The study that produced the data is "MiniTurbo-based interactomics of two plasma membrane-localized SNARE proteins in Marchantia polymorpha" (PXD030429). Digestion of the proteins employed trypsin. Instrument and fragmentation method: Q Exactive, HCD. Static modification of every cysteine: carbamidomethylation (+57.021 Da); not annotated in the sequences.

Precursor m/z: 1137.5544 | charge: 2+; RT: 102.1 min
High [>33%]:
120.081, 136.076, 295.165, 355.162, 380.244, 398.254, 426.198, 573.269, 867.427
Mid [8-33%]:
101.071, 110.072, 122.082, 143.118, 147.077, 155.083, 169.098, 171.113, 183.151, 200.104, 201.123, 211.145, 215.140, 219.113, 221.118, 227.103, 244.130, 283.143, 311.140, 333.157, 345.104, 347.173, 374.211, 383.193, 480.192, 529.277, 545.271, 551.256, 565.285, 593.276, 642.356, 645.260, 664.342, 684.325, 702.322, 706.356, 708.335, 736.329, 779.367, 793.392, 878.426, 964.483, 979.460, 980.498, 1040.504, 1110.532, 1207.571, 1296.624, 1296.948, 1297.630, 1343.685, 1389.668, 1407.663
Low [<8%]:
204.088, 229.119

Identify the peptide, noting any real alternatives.
GFQM(ox)ILSGELDSLPEQAFYL [0.99]

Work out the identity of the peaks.
  101.071 imm(Q)
  120.081 imm(F)
  136.076 imm(Y)
  295.165 y2
  333.157 b3
  347.173 int(QAF)
  355.162 int(PEQ)
  374.211 int(M(ox)IL)
  426.198 int(PEQA)
  480.192 b4
  529.277 b5-CH4SO
  565.285 a5
  573.269 int(PEQAF)
  593.276 b5
  706.356 b6
  736.329 int(PEQAFY)
  793.392 b7
  867.427 y7
  979.460 b9
  980.498 y8
  1207.571 b11
  1343.685 b13-CH4SO
  1389.668 b13-H2O

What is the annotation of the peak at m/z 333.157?
m/z 333.157 is b3: the first 3 residues (GFQ), charge 1+.

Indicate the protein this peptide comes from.
ATP synthase subunit beta, chloroplastic (atpB, P06284), residues 455 to 474.